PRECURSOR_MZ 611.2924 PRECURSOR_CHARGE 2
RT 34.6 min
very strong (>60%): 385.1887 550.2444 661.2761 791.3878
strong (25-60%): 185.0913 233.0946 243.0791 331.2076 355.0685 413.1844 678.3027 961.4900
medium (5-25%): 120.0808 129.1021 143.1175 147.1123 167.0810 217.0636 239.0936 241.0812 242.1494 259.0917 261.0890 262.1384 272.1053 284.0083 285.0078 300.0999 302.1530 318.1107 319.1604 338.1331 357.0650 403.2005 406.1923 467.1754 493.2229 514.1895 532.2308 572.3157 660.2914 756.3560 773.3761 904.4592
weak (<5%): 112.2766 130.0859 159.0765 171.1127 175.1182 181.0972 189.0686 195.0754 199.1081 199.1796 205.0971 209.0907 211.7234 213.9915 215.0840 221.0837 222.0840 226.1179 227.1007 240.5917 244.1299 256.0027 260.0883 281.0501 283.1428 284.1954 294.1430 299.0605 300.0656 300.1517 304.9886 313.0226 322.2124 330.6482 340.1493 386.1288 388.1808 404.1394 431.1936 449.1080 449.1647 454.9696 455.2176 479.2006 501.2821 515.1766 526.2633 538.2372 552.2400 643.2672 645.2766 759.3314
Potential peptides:
* EMGLLQGSSGDK	0.99
Modified residues: none
Intensity explained: 58%
Organism: Homo sapiens
Identified fragments: [(550.24, "y6"), (791.39, "y8"), (661.28, "y7-NH3"), (243.08, "b2-H2O"), (961.49, "y10"), (678.30, "y7"), (413.18, "b4-H2O"), (233.09, "a2"), (406.19, "y4"), (300.10, "b3-H2O"), (660.29, "y7-H2O"), (143.12, "int GL-CO"), (493.22, "y5"), (318.11, "b3"), (129.10, "y1-H2O"), (147.11, "y1"), (319.16, "y3"), (262.14, "y2"), (532.23, "y6-H2O"), (773.38, "y8-H2O"), (302.15, "int MGL"), (242.15, "int LQ"), (403.20, "a4"), (261.09, "b2"), (431.19, "b4"), (260.09, "int SGD"), (130.09, "y1-NH3"), (526.26, "b5-H2O"), (330.65, "y7-H2O^2"), (388.18, "y4-H2O"), (244.13, "y2-H2O"), (171.11, "int GL"), (284.20, "int GLL"), (189.07, "int MG")]

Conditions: The sample originates from Homo sapiens. Which fragmentation method? HCD.